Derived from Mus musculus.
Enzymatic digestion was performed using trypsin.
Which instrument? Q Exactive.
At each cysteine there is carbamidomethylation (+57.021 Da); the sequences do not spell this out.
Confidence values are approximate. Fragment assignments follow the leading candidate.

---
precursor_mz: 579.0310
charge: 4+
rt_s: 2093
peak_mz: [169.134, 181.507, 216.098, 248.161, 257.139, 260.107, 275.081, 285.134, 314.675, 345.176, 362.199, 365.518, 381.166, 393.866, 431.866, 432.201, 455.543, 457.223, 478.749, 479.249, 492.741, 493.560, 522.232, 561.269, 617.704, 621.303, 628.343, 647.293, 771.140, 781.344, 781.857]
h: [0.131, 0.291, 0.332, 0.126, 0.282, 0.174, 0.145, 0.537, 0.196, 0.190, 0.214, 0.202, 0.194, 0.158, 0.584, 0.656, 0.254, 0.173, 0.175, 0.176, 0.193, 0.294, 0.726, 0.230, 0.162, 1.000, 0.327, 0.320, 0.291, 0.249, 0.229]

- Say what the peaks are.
  216.098 = int(NT); 248.161 = y2; 257.139 = a2; 260.107 = int(VC); 275.081 = int(CN); 285.134 = b2; 345.176 = y3-NH3; 362.199 = y3; 381.166 = b3-H2O; 431.866 = b11^3; 432.201 = b11^3+i; 455.543 = b12^3; 457.223 = b7^2; 492.741 = b8^2; 493.560 = b13^3; 522.232 = y4; 561.269 = b9^2; 621.303 = y5; 647.293 = b11^2; 781.344 = b14-H2O^2; 781.857 = b14-NH3^2

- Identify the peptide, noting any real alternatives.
  1. HFNPRFNAHGDANTIVCNTK [near certain]

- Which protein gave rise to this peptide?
  Galectin-1 (Lgals1, P16045), residues 45 to 64.

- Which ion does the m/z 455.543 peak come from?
  m/z 455.543 is labelled b12^3, which refers to the first 12 residues (HFNPRFNAHGDA), charge 3+.